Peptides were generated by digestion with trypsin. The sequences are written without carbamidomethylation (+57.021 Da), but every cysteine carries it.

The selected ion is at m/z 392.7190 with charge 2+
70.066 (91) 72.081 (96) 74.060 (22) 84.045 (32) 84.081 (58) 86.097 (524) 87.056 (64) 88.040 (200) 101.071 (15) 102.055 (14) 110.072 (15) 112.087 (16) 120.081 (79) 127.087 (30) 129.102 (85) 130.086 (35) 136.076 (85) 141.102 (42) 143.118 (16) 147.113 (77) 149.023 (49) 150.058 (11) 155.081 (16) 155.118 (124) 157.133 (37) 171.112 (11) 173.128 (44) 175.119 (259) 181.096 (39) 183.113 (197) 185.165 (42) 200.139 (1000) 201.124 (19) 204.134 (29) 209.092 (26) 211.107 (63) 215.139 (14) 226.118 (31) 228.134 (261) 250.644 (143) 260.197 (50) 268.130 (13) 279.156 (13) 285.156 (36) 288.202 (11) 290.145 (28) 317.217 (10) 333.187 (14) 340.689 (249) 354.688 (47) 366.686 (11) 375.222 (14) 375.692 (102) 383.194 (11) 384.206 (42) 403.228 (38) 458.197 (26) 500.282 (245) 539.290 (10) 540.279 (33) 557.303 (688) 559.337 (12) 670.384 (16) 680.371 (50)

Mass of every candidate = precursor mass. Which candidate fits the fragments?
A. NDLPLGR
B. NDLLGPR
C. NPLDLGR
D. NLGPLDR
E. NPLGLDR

The answer is D, NLGPLDR. Ion matches (b and y): 2 for A, 2 for B, 2 for C, 10 for D and 4 for E.

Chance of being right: 99%
Fragment matches: P immonium (70.066) | L/I immonium (86.097) | a(1)+ (87.056) | D immonium (88.040) | R-NH3 immonium (112.087) | int(GP-CO) (127.087) | int(LG-CO) (143.118) | int(GP) (155.081) | int(LG) (171.112) | y(1)+ (175.119) | a(2)+ (200.139) | b(2)-NH3+ (211.107) | b(2)+ (228.134) | y(4)++ (250.644) | b(3)-NH3+ (268.130) | y(5)++ (279.156) | b(3)+ (285.156) | y(2)+ (290.145) | int(GPLD) (383.194) | p-NH3++ (384.206) | y(3)+ (403.228) | y(4)+ (500.282) | y(5)-H2O+ (539.290) | y(5)-NH3+ (540.279) | y(5)+ (557.303) | y(6)+ (670.384)